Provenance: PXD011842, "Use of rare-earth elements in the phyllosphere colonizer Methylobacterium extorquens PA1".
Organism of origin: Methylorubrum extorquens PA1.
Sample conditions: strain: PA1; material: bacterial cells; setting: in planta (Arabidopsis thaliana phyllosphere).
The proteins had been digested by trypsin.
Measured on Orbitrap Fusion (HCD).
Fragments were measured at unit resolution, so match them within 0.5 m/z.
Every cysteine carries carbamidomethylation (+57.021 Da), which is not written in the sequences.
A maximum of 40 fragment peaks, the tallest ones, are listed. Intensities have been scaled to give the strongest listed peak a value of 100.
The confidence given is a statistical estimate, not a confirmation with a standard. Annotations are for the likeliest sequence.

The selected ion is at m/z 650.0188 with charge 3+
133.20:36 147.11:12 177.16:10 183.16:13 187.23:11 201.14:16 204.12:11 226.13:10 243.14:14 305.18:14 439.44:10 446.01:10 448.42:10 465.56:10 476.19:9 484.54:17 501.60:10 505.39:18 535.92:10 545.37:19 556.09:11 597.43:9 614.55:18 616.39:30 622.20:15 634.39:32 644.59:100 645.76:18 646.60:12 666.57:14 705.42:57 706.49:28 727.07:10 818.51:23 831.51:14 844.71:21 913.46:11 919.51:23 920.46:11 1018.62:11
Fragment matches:
147.11	y1
204.12	y2
226.13	b3-NH3
243.14	b3
305.18	y3
505.39	y5
634.39	y6
705.42	y7
706.49	y7 13C
818.51	y8
831.51	b8
844.71	y16-H2O++
919.51	y9
920.46	y9 13C
1018.62	y10
Call: GANQLFSLVVTIAEAETGK, probability 0.99
Molecular formula: C86H142N22O29
Error: +1.7 ppm
Intensity explained: 41%
Bond coverage: 11 of 18
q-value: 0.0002
Neutral mass: 1947.035 Da